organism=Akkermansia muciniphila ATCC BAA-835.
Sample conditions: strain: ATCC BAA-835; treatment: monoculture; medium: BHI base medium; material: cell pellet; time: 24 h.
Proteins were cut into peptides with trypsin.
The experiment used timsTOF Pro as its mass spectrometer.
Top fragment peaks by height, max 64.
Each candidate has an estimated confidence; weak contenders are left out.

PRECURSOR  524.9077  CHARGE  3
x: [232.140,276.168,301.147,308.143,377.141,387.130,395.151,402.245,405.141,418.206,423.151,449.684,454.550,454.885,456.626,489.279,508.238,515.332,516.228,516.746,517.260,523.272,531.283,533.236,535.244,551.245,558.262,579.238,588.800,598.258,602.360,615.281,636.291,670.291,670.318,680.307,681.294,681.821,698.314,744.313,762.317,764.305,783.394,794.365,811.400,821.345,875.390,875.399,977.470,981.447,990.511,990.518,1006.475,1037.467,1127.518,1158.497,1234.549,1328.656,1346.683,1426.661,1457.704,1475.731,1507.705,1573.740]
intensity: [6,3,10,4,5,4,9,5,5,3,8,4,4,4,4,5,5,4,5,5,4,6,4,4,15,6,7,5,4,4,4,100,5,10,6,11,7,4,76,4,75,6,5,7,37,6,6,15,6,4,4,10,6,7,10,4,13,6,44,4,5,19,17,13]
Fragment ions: 232.140 is y2; 276.168 is b2; 301.147 is int. KGD; 308.143 is y7^2; 423.151 is int. GDSY; 508.238 is b9^2; 535.244 is b5; 558.262 is y6; 598.258 is y7-NH3; 615.281 is y7; 670.318 is a6; 680.307 is b6-H2O; 681.294 is b6-NH3; 698.314 is b6; 744.313 is y8-H2O; 762.317 is y8; 794.365 is b7-NH3; 811.400 is b7; 875.399 is y9
Top candidate: FKGDSYIM(ox)GSAAN(-nh3)GR (0.70)
Neutral mass: 1571.701 Da